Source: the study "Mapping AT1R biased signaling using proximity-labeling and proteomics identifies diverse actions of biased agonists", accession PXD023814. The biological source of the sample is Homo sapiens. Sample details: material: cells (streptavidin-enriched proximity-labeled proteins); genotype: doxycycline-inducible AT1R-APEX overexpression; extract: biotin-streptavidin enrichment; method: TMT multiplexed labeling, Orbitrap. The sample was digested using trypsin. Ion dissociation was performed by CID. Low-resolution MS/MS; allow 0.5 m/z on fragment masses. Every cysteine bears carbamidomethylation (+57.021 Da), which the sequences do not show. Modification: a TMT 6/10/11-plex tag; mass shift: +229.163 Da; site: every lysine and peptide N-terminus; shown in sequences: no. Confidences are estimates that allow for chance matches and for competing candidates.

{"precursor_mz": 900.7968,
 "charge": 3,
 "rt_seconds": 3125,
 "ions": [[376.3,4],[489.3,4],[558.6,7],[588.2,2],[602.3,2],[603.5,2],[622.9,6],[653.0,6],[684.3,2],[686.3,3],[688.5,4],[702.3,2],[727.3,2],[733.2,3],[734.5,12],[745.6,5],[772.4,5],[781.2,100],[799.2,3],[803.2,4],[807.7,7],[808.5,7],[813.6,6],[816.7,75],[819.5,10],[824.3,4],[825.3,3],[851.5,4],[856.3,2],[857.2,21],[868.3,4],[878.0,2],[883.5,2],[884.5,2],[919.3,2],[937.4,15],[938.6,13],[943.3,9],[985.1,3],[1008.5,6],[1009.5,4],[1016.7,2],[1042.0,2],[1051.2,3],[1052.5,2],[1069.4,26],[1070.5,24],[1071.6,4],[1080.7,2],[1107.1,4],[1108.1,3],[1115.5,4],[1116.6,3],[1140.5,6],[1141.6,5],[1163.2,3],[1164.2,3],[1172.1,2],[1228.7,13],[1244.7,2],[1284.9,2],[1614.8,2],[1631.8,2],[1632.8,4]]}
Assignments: 588.2 (y5+), 684.3 (y6-NH3+), 781.2 (b13++), 803.2 (b6+), 816.7 (b14++), 943.3 (b17++), 1052.5 (y10-NH3+), 1069.4 (y10+), 1115.5 (b9+), 1116.6 (b9+ isotope), 1140.5 (y11+), 1141.6 (y11+ isotope)
Possible peptides:
#1 NVSTGDVNVEMNAAPGVDLTQLLN (90%)
Modifications: only the fixed ones; Share of listed intensity explained: 48%; Backbone bonds with an ion: 6 of 23; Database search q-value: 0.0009; Protein: Keratin, type I cytoskeletal 10 (KRT10, P13645); Residues: 296-319; Protein's organism: Homo sapiens; Observed mass: 2699.369 Da; Specificity: one end was not made by the enzyme